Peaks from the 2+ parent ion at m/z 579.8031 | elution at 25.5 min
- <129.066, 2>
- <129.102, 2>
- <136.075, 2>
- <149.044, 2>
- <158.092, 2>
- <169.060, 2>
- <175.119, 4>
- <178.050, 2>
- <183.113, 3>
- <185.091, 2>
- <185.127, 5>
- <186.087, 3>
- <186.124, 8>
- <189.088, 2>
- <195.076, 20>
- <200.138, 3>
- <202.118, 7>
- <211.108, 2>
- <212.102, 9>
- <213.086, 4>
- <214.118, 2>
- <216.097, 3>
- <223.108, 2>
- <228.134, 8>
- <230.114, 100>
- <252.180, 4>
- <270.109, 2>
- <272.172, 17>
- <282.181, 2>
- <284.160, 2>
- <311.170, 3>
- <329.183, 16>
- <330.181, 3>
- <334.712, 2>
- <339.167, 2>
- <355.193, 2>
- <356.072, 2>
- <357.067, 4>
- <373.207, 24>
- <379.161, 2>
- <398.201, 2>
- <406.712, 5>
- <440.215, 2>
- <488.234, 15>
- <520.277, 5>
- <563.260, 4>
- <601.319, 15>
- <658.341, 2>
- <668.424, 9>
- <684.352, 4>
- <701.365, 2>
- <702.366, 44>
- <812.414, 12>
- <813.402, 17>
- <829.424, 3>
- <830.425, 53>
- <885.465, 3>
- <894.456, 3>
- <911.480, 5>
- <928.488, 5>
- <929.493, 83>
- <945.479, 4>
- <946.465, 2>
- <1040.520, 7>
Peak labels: 185.127: y1 | 189.088: int TS | 200.138: int QV-CO | 202.118: a2 | 212.102: b2-H2O | 213.086: b2-NH3 | 228.134: int QV | 230.114: b2 | 311.170: b3-H2O | 329.183: b3 | 355.193: y3-H2O | 373.207: y3 | 406.712: y7-H2O 2+ | 440.215: b4-NH3 | 488.234: y4 | 520.277: y9-H2O 2+ | 601.319: y5 | 684.352: y6-H2O | 702.366: y6 | 812.414: y7-H2O | 813.402: y7-NH3 | 830.425: y7 | 911.480: y8-H2O | 929.493: y8 | 1040.520: y9-NH3
Sequence: TQVQTIDTSR(+10)
How sure: confident, 99%
Also possible: none close
Mods: a heavy SILAC label on R10; Formula: C40[13C]6H81N11[15N]4O19; Intensity explained: 76%; Cleavages seen: 7 of 9; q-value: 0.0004; Protein: Rab effector MyRIP (MYRIP, Q8NFW9); Residues: 788-797; Protein's organism: Homo sapiens

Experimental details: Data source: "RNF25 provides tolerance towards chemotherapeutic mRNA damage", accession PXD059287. Sample: Homo sapiens. The study asks how cells tolerate RNA damage caused by the chemotherapeutic nucleoside analogue azacytidine, and identifies RNF25 as a resistance factor and GCN1/GCN2 as mediators of the integrated stress response. Triple-SILAC-labelled HAP1 cells of different genotypes (control AAVS, RNF25, GCN1 or GCN2 knockout) were treated with cytidine or azacytidine for 4 hours. Labels were pooled, and ubiquitylome (diGly) and phosphoproteome enrichments were analysed. Sample conditions: strain: HAP1; material: cells; dose: 5 µM; time: 4 hours; extract: diGly (ubiquitin remnant) peptide enrichment. Digestion enzyme: trypsin. Setup: Q Exactive Plus, HCD.